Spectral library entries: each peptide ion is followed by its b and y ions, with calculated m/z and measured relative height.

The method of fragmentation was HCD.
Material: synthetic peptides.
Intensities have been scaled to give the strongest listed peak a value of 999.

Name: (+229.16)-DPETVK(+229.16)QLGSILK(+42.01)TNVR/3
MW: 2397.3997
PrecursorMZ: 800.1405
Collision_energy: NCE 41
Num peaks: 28
175.12 300 y1
274.19 30 y2
345.20 999 b1
388.23 30 y3
442.25 30 b2
489.28 90 y4
564.84 140 b6^2+
571.29 110 b3
628.87 180 b7^2+
659.38 90 y5
672.34 130 b4
685.41 80 b8^2+
713.92 50 b9^2+
757.43 230 b10^2+
771.41 80 b5
772.47 130 y6
813.98 160 b11^2+
864.04 50 y13^2+
870.52 90 b12^2+
885.55 60 y7
914.56 80 y14^2+
972.58 110 y8
1006.10 40 b14^2+
1027.61 340 y16^2+
1029.61 300 y9
1112.65 40 b16^2+
1142.69 160 y10
1270.75 150 y11

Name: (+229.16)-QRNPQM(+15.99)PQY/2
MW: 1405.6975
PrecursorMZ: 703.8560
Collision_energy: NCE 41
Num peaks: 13
182.08 60 y1
310.14 130 y2
358.23 220 b1
363.22 150 b4^2+
407.19 569 y3
427.25 999 b5^2+
500.76 120 b6^2+
514.33 250 b2
554.23 20 y4
628.37 330 b3
725.43 180 b4
853.48 509 b5
1000.52 40 b6

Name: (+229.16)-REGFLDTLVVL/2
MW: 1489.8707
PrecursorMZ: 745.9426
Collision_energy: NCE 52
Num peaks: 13
132.10 40 y1
231.17 80 y2
330.24 20 y3
386.27 90 b1
416.75 90 b5^2+
474.26 999 b6^2+
515.31 30 b2
524.78 40 b7^2+
572.34 40 b3
719.40 80 b4
832.49 50 b5
947.51 360 b6
1048.56 30 b7

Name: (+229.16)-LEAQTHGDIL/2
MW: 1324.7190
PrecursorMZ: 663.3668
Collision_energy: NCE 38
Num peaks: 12
245.19 10 y2
343.25 30 b1
455.25 110 b6^2+
472.30 80 b2
483.76 120 b7^2+
541.28 999 b8^2+
543.33 100 b3
554.29 40 y5
597.82 40 b9^2+
655.34 10 y6
671.39 230 b4
772.44 230 b5

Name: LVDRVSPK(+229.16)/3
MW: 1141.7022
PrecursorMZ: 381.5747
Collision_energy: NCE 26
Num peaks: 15
213.16 40 b2
237.17 140 y2^2+
242.65 20 b4^2+
292.18 10 b5^2+
335.70 10 b6^2+
376.28 100 y1
408.27 140 y5^2+
465.78 999 y6^2+
473.33 230 y2
484.29 30 b4
515.32 909 y7^2+
560.36 40 y3
583.36 30 b5
659.43 20 y4
670.39 50 b6

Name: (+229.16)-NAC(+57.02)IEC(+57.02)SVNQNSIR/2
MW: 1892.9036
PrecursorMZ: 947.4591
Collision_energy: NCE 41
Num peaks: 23
175.12 809 y1
288.20 150 y2
344.21 999 b1
375.24 180 y3
415.25 519 b2
489.28 100 y4
539.26 30 y9^2+
575.28 969 b3
617.34 140 y5
688.36 370 b4
731.38 120 y6
817.41 480 b5
830.45 110 y7
917.48 130 y8
977.44 190 b6
1064.47 240 b7
1077.51 230 y9
1163.54 40 b8
1206.55 200 y10
1277.58 50 b9
1319.64 90 y11
1479.67 80 y12
1550.70 70 y13

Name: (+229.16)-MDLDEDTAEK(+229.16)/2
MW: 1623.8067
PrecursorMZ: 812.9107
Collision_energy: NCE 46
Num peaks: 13
361.21 240 b1
376.28 280 y1
476.24 999 b2
505.32 100 y2
576.36 80 y3
589.32 110 b3
677.40 120 y4
704.35 460 b4
792.43 40 y5
833.39 70 b5
921.47 30 y6
948.42 270 b6
1049.47 50 b7

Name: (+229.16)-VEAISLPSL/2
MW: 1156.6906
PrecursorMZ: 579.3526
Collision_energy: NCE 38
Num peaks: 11
132.10 30 y1
219.13 240 y2
316.19 799 y3
329.24 110 b1
429.27 20 y4
458.28 190 b2
529.32 450 b3
642.40 420 b4
700.42 10 y7
729.43 999 b5
842.52 190 b6

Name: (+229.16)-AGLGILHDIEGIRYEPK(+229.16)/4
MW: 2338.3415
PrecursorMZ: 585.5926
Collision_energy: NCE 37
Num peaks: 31
237.17 20 y2^2+
301.21 30 b1
358.23 60 b2
376.28 70 y1
446.28 70 b7^2+
461.27 10 y5^2+
471.31 110 b3
473.33 350 y2
503.80 270 b8^2+
517.81 10 y6^2+
525.65 10 b13^3+
528.33 879 b4
529.29 230 y11^3+
546.32 250 y7^2+
560.34 30 b9^2+
566.98 40 y12^3+
602.37 40 y3
610.85 240 y8^2+
623.01 20 b15^3+
623.69 30 y14^3+
624.86 40 b10^2+
641.42 889 b5
653.37 40 b11^2+
667.39 549 y9^2+
724.90 999 y10^2+
754.50 539 b6
765.43 70 y4
793.43 500 y11^2+
849.97 90 y12^2+
906.51 10 y13^2+
935.03 30 y14^2+

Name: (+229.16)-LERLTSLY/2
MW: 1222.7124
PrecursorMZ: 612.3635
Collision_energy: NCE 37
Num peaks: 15
182.08 738 y1
295.17 338 y2
343.25 384 b1
371.24 77 b4^2+
421.77 277 b5^2+
465.28 999 b6^2+
472.30 507 b2
483.24 46 y4
521.83 784 b7^2+
628.40 108 b3
752.43 384 y6
842.53 77 b5
881.47 400 y7
929.56 307 b6
1042.65 92 b7

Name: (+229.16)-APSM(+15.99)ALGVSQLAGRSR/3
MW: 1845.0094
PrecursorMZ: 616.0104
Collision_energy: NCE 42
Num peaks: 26
175.12 440 y1
209.63 30 y3^2+
262.15 170 y2
273.66 40 y5^2+
301.21 999 b1
330.20 70 y6^2+
394.23 140 y7^2+
398.26 50 b2
418.25 40 y3
437.75 250 y8^2+
475.27 100 y4
485.29 290 b3
487.28 90 y9^2+
515.79 160 y10^2+
546.31 250 y5
572.33 160 y11^2+
607.85 260 y12^2+
632.33 230 b4
659.39 150 y6
703.36 330 b5
787.45 110 y7
816.45 60 b6
873.47 130 b7
874.49 360 y8
1030.58 150 y10
1143.66 40 y11